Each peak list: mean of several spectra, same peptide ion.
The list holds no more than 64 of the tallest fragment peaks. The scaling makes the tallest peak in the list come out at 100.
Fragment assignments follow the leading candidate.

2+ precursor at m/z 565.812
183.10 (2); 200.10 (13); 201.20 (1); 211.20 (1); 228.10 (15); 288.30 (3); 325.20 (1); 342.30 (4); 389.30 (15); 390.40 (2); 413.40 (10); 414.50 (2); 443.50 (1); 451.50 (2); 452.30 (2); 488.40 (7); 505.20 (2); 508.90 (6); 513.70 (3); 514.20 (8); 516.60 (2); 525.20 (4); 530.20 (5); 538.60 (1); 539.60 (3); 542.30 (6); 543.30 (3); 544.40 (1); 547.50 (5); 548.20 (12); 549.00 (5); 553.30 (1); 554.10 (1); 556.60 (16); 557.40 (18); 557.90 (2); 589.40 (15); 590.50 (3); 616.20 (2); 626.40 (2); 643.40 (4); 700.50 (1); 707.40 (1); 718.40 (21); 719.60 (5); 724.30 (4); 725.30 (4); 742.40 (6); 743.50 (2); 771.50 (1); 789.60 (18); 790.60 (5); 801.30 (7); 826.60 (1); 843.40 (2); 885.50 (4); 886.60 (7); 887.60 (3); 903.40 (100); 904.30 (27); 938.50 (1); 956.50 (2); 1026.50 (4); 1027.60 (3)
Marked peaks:
288.30,y2
389.30,y3
488.40,y4
589.40,y5
718.40,y6
789.60,y7
903.40,y8
452.30,y8²⁺
508.90,y9²⁺
228.10,b2
342.30,b3
413.40,b4
542.30,b5
643.40,b6
742.40,b7
956.50,b9
885.50,y8-H2O
525.20,b5-NH3
724.30,b7-H2O
200.10,a2
556.60,parent-H2O²⁺
390.40,y3+i
414.50,b4+i
543.30,b5+i
590.50,y5+i
719.60,y6+i
743.50,b7+i
790.60,y7+i
904.30,y8+i
Potential peptides:
1) NINAETVTLR, secure
Mods: none
Elemental formula: C47H83N15O17
Monoisotopic mass: 1129.6091 Da
Backbone bonds with an ion: 9 of 9
Protein: Chromodomain helicase hrp1 (hrp1, Q9US25)
Location: 1088-1097
Residues the ladder does not order: none

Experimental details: Material from Schizosaccharomyces pombe was analysed. Precursor fragmentation: CID. Fragment masses are of low resolution, good to about 0.5 m/z.